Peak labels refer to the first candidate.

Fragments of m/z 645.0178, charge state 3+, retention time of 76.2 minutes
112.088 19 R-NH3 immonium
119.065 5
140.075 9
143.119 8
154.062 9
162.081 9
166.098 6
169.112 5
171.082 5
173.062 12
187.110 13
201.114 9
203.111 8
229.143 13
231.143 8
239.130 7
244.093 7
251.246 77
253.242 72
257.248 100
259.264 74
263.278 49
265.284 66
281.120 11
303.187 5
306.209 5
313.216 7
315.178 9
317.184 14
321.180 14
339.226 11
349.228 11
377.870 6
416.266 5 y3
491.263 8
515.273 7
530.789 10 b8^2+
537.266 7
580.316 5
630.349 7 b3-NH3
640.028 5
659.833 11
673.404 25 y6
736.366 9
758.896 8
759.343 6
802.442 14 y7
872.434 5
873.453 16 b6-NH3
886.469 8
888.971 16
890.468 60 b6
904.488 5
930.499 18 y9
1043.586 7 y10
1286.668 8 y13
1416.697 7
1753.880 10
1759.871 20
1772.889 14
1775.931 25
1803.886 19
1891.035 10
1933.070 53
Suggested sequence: (+304.21)-RADGADLGAEGVTLQR
Confidence in the match: probable
Molecular formula: C74[13C]7H138N24[15N]2O28
Calculated mass: 1932.0349 Da
Precursor mass error: -1.7 ppm
Matched intensity: 17%
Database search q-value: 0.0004
From protein: Large neutral amino acids transporter small subunit 1 isoform X1 (Slc7a5, A0A8C2MQ76)
Residues: 32-47
Species: Cricetulus griseus
Neutral mass: 1932.032 Da

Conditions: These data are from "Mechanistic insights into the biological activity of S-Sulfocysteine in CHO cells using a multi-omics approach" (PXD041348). The sample was prepared from Cricetulus griseus. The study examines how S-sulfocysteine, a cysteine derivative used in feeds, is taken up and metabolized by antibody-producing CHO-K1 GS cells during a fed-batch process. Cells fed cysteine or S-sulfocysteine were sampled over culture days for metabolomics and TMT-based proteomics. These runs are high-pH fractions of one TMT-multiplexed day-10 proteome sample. Protease used: trypsin. What were the spectra measured on? timsTOF Pro.